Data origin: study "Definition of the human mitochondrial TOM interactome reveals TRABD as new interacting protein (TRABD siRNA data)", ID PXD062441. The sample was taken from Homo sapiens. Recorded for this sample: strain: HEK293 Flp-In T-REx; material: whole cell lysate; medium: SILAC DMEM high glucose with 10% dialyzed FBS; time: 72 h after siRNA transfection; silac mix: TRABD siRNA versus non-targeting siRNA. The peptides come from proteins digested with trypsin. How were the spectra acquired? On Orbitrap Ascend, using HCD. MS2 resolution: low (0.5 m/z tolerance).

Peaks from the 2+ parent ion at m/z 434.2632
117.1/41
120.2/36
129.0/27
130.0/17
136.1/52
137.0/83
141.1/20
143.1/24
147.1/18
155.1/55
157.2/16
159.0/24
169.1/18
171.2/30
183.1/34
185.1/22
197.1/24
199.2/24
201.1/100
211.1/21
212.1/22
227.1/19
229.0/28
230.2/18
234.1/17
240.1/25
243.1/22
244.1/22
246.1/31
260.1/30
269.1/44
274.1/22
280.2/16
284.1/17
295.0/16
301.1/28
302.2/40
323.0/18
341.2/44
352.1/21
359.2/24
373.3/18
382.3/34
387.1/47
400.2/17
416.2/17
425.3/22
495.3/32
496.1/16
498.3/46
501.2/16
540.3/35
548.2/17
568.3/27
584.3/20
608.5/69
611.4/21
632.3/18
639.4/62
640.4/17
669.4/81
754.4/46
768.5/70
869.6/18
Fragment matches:
ion	m/z
y(1)	155.1
y(2)	269.1
y(3)	382.3
y(4)	495.3
y(5)	608.5
y(6)	768.5
b(2)	260.1
b(3)	373.3
y(1)-H2O	137.0
p-H2O 2+	425.3
Ranked matches: {"VC[+57.0215]LLINK[+8.0142]": 0.99}
Molecular formula: C32[13C]6H70N8[15N]2O10S
Precursor mass error: -2.4 ppm
Matched intensity: 23%
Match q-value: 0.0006
Measured neutral mass: 866.512 Da
Order taken from the database: none